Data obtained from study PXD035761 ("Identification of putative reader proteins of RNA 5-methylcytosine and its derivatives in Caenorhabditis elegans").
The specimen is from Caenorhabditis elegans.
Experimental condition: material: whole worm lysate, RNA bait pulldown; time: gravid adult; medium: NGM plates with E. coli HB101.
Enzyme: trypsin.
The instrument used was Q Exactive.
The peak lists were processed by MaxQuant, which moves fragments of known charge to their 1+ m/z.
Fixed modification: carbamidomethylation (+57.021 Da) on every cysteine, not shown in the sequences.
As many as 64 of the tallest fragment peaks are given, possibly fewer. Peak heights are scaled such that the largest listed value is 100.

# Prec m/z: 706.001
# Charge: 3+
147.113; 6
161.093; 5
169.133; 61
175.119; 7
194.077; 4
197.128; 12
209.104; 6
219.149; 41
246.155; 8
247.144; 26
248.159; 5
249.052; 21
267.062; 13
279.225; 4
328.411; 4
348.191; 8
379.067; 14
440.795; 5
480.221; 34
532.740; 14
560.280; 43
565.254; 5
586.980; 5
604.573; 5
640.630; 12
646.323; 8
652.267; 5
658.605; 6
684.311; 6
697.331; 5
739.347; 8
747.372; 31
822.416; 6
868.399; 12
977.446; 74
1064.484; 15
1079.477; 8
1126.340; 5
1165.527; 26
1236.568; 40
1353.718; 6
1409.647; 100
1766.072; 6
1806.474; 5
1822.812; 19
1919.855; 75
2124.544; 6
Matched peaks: 147.113 [y1], 248.159 [y2], 739.347 [y6], 1236.568 [y11], 868.399 [y16 2+], 1822.812 [y17], 1919.855 [y18], 640.630 [y18 3+], 197.128 [b2], 169.133 [a2]
Leading candidate: PVPSGYAAHPQGSQPSCFTK
Confidence in the match: 90%
Could also be: none in contention
PTMs: only the fixed ones
Bond coverage: 7 of 19
Organism: Caenorhabditis elegans
Precursor neutral mass: 2114.981 Da